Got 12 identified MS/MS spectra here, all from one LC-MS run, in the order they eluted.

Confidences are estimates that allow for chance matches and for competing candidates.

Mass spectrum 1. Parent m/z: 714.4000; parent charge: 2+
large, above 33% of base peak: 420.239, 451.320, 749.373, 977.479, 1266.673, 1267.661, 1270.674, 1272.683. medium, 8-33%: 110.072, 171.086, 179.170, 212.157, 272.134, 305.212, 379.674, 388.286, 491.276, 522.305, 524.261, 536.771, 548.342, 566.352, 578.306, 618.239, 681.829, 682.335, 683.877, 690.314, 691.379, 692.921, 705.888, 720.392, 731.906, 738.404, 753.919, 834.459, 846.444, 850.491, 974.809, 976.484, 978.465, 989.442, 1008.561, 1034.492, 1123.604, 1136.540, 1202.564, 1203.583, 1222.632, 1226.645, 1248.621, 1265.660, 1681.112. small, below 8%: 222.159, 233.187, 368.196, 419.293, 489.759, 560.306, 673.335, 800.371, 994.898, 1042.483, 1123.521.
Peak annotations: y1 +K[TMTpro] 451.32 | y2 +D 566.35 | y5 +GNL 850.49 | y7 +AS 1008.56 | b1 +[TMTpro]-D 420.24 | b2 +A 491.28 | b3 +S 578.31 | b5 +GN 749.37 | b7 +LD 977.48 | y2-H2O 548.34 | b3-H2O 560.31 | precursor-NH3^2 705.89 | tag ion 305.21
Peptide matches:
* [TMTpro]-DASGNLDK[TMTpro]: 0.99

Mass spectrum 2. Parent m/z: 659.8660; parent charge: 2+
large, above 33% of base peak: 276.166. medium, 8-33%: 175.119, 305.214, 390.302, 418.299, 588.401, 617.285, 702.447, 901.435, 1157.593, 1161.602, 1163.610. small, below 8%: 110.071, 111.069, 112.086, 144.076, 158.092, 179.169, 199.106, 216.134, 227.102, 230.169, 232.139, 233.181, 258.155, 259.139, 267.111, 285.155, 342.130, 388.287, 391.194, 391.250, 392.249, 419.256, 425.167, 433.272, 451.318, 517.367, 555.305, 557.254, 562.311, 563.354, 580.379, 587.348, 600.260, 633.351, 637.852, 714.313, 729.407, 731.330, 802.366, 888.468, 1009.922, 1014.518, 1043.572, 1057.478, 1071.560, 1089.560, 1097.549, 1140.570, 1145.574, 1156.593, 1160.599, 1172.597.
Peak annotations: y1 +R 175.12 | y2 +T 276.17 | y3 +D 391.19 | y5 +PE 617.29 | y6 +N 731.33 | y7 +A 802.37 | y8 +V 901.44 | b1 +[TMTpro]-I 418.30 | b2 +V 517.37 | b3 +A 588.40 | b4 +N 702.45 | b7 +PED 1043.57 | y1-NH3 158.09 | y2-H2O 258.16 | y2-NH3 259.14 | y5-NH3 600.26 | y6-NH3 714.31 | a1 390.30 | int(PE-CO) 199.11 | int(PE) 227.10 | int(VAN) 285.16 | int(PED) 342.13 | immonium R-NH3 112.09 | tag ion 305.21
Peptide matches:
* [TMTpro]-IVANPEDTR: 0.99

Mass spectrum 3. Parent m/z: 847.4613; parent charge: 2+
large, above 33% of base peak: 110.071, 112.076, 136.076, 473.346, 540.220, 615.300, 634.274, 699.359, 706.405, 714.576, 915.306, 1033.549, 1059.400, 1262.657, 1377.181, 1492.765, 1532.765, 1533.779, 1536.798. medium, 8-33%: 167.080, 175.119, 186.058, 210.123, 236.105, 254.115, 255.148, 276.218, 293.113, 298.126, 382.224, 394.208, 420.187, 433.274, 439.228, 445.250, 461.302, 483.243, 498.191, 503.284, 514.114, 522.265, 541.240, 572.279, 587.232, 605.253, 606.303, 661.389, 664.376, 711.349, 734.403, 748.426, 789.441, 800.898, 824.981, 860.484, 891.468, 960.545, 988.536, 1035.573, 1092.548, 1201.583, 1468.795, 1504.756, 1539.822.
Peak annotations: y1 +R 175.12 | y9 1033.55 | b1 +[TMTpro]-Q 433.27 | b3 +VE 661.39 | b4 +Q 789.44 | b5 +A 860.48 | immonium Y 136.08
Peptide matches:
* [TMTpro]-QVEQAVQTAPYR: 0.90

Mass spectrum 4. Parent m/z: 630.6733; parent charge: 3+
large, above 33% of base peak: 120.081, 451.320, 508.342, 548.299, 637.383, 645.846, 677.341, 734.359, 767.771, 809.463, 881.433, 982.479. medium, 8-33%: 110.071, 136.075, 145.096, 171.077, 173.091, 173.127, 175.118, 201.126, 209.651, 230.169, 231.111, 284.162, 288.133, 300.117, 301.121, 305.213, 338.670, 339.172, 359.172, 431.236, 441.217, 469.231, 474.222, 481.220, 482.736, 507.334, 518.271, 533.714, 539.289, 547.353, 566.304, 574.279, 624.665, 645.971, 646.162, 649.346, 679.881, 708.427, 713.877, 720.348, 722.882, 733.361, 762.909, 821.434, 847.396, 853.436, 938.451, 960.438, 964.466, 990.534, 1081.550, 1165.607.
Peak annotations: y1 +K[TMTpro] 451.32 | y2 +G 508.34 | y3 +E 637.38 | y4 +A 708.43 | y5 +T 809.46 | b2 +[TMTpro]-EN 548.30 | b3 +E 677.34 | b4 +G 734.36 | b5 +F 881.43 | b6 +T 982.48 | b7 +V 1081.55 | b6-H2O 964.47 | a3 649.35 | a5 853.44 | precursor-H2O^3 624.67 | int(TA-CO) 145.10 | int(TA) 173.09 | immonium F 120.08 | tag ion 305.21
Peptide matches:
* [TMTpro]-ENEGFTVTAEGK[TMTpro]: 0.99

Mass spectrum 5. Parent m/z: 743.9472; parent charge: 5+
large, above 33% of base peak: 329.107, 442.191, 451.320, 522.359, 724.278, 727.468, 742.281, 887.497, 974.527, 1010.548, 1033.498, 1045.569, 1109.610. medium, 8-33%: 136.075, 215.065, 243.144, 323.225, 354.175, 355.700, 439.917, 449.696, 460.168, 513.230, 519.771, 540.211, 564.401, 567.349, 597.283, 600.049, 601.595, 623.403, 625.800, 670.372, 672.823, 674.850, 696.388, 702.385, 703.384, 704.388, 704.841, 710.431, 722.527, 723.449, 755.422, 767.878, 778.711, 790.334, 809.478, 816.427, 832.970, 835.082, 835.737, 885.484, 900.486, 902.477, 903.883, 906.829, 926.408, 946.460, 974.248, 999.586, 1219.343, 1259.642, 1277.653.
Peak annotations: y1 +K[TMTpro] 451.32 | y2 +A 522.36 | y3 +T 623.40 | y4 +S 710.43 | b2 +[TMTpro]-VY 567.35 | b3 +E 696.39 | b4 +L 809.48 | b6 +SN 1010.55 | b7 +V 1109.61 | y9-NH3^2 625.80 | int(QEDS) 460.17 | immonium Y 136.08
Peptide matches:
* [TMTpro]-VYELSNVQEDSQPMC[Carbamidomethyl]YSNC[Carbamidomethyl]PDGQSTAK[TMTpro]: 0.90

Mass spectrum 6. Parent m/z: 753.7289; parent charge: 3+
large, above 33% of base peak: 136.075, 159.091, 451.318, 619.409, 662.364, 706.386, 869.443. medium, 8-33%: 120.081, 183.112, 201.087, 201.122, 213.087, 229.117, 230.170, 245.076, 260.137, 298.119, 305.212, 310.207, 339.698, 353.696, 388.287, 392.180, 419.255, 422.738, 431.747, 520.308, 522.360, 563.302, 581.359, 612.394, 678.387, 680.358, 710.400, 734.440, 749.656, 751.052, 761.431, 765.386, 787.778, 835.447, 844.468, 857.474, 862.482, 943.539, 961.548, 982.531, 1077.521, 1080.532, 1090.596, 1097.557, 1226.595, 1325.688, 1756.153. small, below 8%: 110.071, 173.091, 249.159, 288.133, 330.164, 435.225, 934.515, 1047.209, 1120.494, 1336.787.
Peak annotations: y1 +K[TMTpro] 451.32 | y2 +A 522.36 | y3 +P 619.41 | y3^2 310.21 | y4 +D 734.44 | y6 +AE 934.52 | b1 +[TMTpro]-N 419.26 | b2 +T 520.31 | b3 +W 706.39 | b4 +Y 869.44 | b5 +I 982.53 | b6 +D 1097.56 | b7 +E 1226.60 | b8 +V 1325.69 | b6-NH3 1080.53 | a3 678.39 | int(AE-CO) 173.09 | int(AE) 201.09 | int(ID-CO) 201.12 | int(DP) 213.09 | int(ID) 229.12 | int(DE) 245.08 | int(TW-CO) 260.14 | int(TW) 288.13 | int(YID) 392.18 | immonium Y 136.08 | immonium W 159.09 | tag ion 305.21
Peptide matches:
* [TMTpro]-NTWYIDEVAEDPAK[TMTpro]: 0.99

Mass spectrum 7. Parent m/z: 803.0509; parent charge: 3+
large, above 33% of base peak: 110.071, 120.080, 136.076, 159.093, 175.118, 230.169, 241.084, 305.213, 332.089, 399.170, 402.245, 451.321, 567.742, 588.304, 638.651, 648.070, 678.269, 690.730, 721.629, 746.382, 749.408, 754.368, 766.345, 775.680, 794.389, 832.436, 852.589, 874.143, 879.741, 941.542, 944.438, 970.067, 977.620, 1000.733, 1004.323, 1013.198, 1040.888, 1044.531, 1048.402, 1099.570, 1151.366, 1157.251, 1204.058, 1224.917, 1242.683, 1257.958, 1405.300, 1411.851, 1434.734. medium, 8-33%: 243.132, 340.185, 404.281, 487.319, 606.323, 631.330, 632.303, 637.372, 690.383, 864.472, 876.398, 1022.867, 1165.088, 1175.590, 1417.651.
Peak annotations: y1 +R 175.12 | y5 631.33 | y6 +Y 794.39 | y8 +LH 1044.53 | b2 +[TMTpro]-DW 606.32 | b3 +C[Carbamidomethyl] 766.35 | b2-H2O 588.30 | immonium H 110.07 | immonium Y 136.08 | immonium W 159.09 | tag ion 305.21
Peptide matches:
* [TMTpro]-DWC[Carbamidomethyl]PELEELHYQAAWR: 0.90

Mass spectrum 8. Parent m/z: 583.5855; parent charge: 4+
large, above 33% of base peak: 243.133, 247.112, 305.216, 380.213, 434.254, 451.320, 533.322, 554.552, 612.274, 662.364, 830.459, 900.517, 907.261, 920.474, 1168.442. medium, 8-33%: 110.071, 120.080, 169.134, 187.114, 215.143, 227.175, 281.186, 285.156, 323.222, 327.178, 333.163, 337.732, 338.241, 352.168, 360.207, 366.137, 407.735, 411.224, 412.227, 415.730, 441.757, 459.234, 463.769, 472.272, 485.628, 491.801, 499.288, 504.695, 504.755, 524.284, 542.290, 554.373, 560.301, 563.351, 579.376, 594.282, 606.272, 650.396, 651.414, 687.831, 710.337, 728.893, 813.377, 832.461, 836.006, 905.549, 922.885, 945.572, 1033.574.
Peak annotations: y1 +K[TMTpro] 451.32 | y2 +Q 579.38 | y6 1033.57 | b1 +[TMTpro]-E 434.25 | b2 +V 533.32 | b3 +E 662.36 | b5 +PA 830.46
Peptide matches:
* [TMTpro]-EVEPALELLEPIDQK[TMTpro]: 0.99

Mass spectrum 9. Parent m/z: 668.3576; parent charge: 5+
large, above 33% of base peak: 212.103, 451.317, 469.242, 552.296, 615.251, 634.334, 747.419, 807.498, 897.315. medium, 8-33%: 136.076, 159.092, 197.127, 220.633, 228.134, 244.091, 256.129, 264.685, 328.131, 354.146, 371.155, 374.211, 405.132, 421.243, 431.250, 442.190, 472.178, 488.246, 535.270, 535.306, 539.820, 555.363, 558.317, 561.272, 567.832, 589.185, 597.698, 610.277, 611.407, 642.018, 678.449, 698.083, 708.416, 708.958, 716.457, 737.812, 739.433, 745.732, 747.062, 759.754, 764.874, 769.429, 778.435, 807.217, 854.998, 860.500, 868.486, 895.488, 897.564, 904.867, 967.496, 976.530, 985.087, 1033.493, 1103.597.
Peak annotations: y1 +K[TMTpro] 451.32 | y3 +NI 678.45 | y4 +E 807.50 | b2 +[TMTpro]-DD 535.27 | b3 +V 634.33 | b4 +I 747.42 | b5 +L 860.50 | b7 +NE 1103.60 | y10-NH3^2 769.43 | int(PSA) 256.13 | int(PSAD) 371.16 | int(PSADA) 442.19 | immonium Y 136.08
Peptide matches:
* [TMTpro]-DDVILNEPSADAPAALYQTIEENIK[TMTpro]: 0.90

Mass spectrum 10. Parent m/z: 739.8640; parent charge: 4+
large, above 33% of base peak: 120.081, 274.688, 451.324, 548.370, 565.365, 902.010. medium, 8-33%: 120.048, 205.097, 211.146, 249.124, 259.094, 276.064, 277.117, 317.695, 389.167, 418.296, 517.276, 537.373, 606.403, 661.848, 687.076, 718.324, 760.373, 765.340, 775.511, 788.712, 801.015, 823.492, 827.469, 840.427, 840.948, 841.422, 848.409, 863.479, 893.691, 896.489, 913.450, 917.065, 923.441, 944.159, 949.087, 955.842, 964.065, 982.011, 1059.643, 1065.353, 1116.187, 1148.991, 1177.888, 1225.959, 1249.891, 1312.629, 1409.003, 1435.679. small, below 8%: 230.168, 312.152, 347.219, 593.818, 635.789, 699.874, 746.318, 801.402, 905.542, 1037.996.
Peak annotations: y1 +K[TMTpro] 451.32 | y2 +P 548.37 | y2^2 274.69 | y5 +GEE 863.48 | b1 +[TMTpro]-L 418.30 | b2 +F 565.37 | b4 +C[Carbamidomethyl]D 840.43 | b9 1435.68 | a2 537.37 | int(TTGE) 389.17 | immonium F 120.08
Peptide matches:
* [TMTpro]-LFC[Carbamidomethyl]DFGDEFEVLDTTGEEPK[TMTpro]: 0.90

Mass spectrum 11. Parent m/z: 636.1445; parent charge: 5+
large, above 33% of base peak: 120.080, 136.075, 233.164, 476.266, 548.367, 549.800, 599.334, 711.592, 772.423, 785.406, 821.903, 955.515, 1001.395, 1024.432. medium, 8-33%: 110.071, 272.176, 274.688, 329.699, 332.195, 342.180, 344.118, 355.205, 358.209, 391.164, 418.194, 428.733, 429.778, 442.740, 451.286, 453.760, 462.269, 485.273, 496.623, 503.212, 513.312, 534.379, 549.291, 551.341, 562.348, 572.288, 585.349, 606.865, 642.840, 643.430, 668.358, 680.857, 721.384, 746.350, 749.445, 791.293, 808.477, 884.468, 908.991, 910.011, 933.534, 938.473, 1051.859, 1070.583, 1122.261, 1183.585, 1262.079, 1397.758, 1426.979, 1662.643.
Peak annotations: y2 +PR 272.18 | y4 +YH 572.29 | y7 +GGV 785.41 | y8 +V 884.47 | y8^2 442.74 | y9 +A 955.52 | y16^2 908.99 | b2 +[TMTpro]-AH 513.31 | b5^2 +QNT 428.73 | b6^2 +L 485.27 | b7^2 +E 549.80 | b8^2 +V 599.33 | b9^2 +Y 680.86 | y9-NH3 938.47 | b6-H2O^2 476.27 | int(FLA) 332.20 | int(PPF) 342.18 | immonium H 110.07 | immonium F 120.08 | immonium Y 136.08
Peptide matches:
* [TMTpro]-AHQNTLEVYPPFLFFLAVGGVYHPR: 0.90

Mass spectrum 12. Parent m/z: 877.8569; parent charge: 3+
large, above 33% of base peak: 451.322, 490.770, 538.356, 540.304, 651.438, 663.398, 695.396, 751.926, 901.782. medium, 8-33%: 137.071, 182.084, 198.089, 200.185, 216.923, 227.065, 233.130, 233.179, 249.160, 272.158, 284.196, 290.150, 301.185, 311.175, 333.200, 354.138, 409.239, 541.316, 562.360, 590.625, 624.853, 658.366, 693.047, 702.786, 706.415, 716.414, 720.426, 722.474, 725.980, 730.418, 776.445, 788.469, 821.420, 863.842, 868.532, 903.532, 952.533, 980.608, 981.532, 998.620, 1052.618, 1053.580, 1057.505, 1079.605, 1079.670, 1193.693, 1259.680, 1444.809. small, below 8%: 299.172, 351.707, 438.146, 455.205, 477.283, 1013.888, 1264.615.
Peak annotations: y1 +K[TMTpro] 451.32 | y2 +S 538.36 | y3 +L 651.44 | y4 +A 722.47 | y6 +LY 998.62 | b3 +[TMTpro]-TGV 562.36 | b4 +T 663.40 | b5 +G 720.43 | b8 +PYV 1079.61 | y6-H2O 980.61 | int(GLI) 284.20
Peptide matches:
* [TMTpro]-TGVTGPYVLGTGLILYALSK[TMTpro]: 0.90

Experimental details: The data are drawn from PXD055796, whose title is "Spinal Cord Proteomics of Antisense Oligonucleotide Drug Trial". Biological source: Homo sapiens. Sample conditions: run type: fraction series; material: spinal cord tissue; extract: high-pH reversed-phase peptide fraction; fraction: 60. The proteins underwent trypsin digestion. Fragmentation was carried out by HCD, with Orbitrap Astral as the instrument.